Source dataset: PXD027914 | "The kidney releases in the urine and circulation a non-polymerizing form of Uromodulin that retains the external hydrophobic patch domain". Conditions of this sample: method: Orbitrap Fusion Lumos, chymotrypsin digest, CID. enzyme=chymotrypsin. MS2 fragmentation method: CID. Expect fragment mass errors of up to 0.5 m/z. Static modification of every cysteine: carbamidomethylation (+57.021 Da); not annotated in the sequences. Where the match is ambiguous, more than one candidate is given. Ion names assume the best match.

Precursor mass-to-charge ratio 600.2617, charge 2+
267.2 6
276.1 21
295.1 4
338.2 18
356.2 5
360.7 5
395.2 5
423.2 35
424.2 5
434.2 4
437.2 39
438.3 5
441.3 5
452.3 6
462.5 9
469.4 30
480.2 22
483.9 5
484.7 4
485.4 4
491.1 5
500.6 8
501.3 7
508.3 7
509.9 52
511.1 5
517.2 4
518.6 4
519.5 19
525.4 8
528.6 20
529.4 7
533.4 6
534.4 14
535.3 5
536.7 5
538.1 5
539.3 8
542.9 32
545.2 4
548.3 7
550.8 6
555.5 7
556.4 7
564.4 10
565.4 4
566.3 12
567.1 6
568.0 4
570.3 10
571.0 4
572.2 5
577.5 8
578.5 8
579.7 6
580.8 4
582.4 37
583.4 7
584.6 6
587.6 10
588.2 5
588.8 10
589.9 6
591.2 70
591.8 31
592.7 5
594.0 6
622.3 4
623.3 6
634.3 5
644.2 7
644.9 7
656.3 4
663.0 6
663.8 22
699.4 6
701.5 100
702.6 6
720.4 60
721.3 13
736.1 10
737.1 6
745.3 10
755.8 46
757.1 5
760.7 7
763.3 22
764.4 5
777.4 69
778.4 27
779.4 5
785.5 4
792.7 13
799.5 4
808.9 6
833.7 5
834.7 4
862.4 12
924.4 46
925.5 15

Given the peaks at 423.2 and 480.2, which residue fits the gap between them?
The difference is 57.0, which corresponds to glycine (G), residue mass 57.0.

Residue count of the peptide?
The peptide is 10 residues long.

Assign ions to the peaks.
338.2 y2 +RY, 437.2 y3 +V, 566.3 y4 +E, 623.3 y5 +G, 720.4 y6 +P, 777.4 y7 +G, 924.4 y8 +F, 276.1 b2 +CD, 423.2 b3 +F, 480.2 b4 +G, 634.3 b6 +PG, 763.3 b7 +E, 862.4 b8 +V, 509.9 b9++ +R, 548.3 y4-H2O, 745.3 b7-H2O, 395.2 a3, 452.3 a4, 591.2 prec-H2O++, 424.2 b3 iso1, 438.3 y3 iso1, 721.3 y6 iso1, 764.4 b7 iso1, 778.4 y7 iso1, 925.5 y8 iso1

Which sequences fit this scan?
  CDFGPGEVRY (99%)

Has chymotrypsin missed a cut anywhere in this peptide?
1 left uncut: after F3.

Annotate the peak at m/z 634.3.
m/z 634.3 corresponds to b6, i.e. the first 6 residues (CDFGPG), charge 1+.

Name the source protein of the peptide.
FRAS1-related extracellular matrix protein 2 (FREM2, Q5SZK8), residues 129 to 138.

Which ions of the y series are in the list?
y2, y3, y4, y5, y6, y7 and y8.